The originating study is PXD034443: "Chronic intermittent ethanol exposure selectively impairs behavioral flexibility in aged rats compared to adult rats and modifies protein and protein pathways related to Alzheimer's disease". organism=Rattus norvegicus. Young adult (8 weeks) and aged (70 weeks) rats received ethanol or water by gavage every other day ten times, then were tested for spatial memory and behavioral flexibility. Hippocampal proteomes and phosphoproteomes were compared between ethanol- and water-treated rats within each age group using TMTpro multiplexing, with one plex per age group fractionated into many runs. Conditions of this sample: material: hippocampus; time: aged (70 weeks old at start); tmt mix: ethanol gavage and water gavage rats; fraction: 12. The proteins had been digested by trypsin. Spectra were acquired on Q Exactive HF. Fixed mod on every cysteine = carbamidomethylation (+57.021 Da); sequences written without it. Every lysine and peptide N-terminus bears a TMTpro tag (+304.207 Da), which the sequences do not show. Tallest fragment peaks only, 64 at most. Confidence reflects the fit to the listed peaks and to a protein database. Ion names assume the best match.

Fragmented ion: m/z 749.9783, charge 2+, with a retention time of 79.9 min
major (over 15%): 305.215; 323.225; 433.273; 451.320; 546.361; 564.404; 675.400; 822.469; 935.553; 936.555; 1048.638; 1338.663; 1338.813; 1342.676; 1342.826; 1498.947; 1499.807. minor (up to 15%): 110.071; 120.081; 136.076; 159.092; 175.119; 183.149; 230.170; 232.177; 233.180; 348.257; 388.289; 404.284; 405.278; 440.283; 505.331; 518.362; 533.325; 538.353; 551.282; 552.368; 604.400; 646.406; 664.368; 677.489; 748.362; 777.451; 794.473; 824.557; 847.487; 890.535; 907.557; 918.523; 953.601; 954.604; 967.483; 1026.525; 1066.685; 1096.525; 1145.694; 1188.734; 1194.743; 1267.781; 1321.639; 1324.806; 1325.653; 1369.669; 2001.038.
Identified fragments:
Imm-F	120.081
cleaved tag	305.215
a1	405.278
b1	433.273
y1	451.320
a2	518.362
b2	546.361
y2	564.404
b3	675.400
y3	677.489
a4	794.473
b4	822.469
y4	824.557
a5	907.557
b5-NH3	918.523
b5	935.553
b5 M+1	936.555
y5	953.601
y5 M+1	954.604
b6	1048.638
y6	1066.685
p	1498.947
Putative IDs:
1. QIEFIIK [99%]
Molecular formula: C59[13C]14H121N11[15N]4O17; Monoisotopic mass: 1497.9416 Da; Error: +0.3 ppm; Cleavages seen: 6 of 6; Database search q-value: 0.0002; Precursor neutral mass: 1497.942 Da; Order not shown by the fragments: none